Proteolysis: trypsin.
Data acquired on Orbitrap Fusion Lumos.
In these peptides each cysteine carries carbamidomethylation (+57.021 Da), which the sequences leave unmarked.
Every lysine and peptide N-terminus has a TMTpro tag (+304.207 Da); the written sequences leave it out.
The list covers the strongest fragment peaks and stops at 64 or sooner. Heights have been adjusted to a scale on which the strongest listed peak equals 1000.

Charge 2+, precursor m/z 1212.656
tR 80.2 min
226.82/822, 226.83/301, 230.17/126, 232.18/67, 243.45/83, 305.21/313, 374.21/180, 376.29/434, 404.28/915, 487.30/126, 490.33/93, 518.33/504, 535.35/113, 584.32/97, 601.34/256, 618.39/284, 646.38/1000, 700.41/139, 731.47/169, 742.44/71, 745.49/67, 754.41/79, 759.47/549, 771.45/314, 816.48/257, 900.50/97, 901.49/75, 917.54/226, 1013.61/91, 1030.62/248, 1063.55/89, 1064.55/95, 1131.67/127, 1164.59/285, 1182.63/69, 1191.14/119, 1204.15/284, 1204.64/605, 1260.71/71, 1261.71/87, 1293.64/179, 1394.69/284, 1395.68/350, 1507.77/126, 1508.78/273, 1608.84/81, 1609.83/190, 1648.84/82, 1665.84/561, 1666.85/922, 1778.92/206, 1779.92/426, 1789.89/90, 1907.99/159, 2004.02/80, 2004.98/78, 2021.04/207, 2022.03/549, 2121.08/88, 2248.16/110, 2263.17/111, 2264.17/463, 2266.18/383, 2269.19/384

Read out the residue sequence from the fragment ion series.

At charge 2+, a precursor m/z of 1212.656 gives a neutral mass of 2423.297 Da.

The y series goes from the C-terminus, and its starting value is water plus a proton (19.018):
y(n) 374.21: +355.19 = residues not identified by this step
y(n) 487.30: +113.09 = L/I
y(n) 601.34: +114.04 = N
y(n) 700.41: +99.07 = V
y(n) 771.45: +71.04 = A
y(n) 1063.55: +292.10 = possibly E + Y
y(n) 1164.59: +101.04 = T
y(n) 1293.64: +129.05 = E
y(n) 1394.69: +101.05 = T
y(n) 1507.77: +113.08 = L/I
y(n) 1665.84: +158.07 = possibly A + S, or G + T
y(n) 1778.92: +113.08 = L/I
Last y ion to MH+: 645.38 = residues not identified by this step

b ladder, read from the N-terminal end, beginning with a proton (1.007):
b1 404.28: +403.27 = V with the terminal +304.21
b2 518.33: +114.05 = N
b3 646.38: +128.05 = Q
b4 759.47: +113.09 = L/I
b5 816.48: +57.01 = G
b6 917.54: +101.06 = T
b7 1030.62: +113.08 = L/I
b8 1131.67: +101.05 = T
b9 1260.71: +129.04 = E

These steps get as far as VNQLGTLTET[292.10]AVNL[355.19], leaving the gaps open. Read L as L or I.

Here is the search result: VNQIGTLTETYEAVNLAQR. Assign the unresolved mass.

The gap of 292.10 is YE, calculated 292.106.
The gap of 355.19 is AQR, calculated 355.197.
The peptide's calculated mass is 2423.298 Da.

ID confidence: very strong
Matched peaks: intact tag at 305.21; y3 at 374.21; a1 at 376.29; b1 at 404.28; y4 at 487.30; a2 at 490.33; b2 at 518.33; y5-NH3 at 584.32; y5 at 601.34; a3 at 618.39; b3 at 646.38; y6 at 700.41; a4 at 731.47; b4-NH3 at 742.44; y7-NH3 at 754.41; b4 at 759.47; y7 at 771.45; b5 at 816.48; b6 at 917.54; b7 at 1030.62; y9 at 1063.55; y9 M+1 at 1064.55; b8 at 1131.67; y10 at 1164.59; precursor-NH3++ at 1204.15; precursor-NH3++ M+1 at 1204.64; b9 at 1260.71; b9 M+1 at 1261.71; y11 at 1293.64; y12 at 1394.69; y12 M+1 at 1395.68; y13 at 1507.77; y15 at 1665.84; y15 M+1 at 1666.85; y16 at 1778.92; y16 M+1 at 1779.92; y18 at 2021.04